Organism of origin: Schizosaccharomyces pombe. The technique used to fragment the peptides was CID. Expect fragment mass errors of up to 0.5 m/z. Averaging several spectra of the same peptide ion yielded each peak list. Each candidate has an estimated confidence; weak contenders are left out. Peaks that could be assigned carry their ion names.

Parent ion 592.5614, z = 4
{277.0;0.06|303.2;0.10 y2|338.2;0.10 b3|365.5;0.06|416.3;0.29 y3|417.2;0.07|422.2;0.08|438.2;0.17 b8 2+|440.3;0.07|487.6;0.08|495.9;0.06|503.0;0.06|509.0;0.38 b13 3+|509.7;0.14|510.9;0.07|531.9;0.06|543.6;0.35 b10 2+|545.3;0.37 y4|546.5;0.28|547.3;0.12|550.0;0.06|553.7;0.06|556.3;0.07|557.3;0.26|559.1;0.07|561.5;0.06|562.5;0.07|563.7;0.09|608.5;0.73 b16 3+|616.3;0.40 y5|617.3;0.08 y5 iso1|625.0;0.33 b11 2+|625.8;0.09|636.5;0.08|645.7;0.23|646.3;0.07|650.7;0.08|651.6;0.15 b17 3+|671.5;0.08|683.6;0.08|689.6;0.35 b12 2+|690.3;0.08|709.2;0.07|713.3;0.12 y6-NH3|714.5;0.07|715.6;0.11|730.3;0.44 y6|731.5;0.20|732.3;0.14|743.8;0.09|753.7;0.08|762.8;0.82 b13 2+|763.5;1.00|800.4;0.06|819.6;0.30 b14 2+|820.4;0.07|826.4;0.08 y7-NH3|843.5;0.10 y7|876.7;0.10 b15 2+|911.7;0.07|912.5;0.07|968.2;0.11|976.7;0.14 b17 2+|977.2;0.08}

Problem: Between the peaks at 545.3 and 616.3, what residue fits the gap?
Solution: Subtraction gives 71.0, which matches the residue mass of alanine (A) (71.0).

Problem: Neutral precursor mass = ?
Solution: The calculation (m/z − 1.00728) × 4 returns 2366.216 Da.

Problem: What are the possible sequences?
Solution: SHIPGNLRPIYEM(+15.99)LNAELQR
Match confidence: 99%
Alternatives: nothing close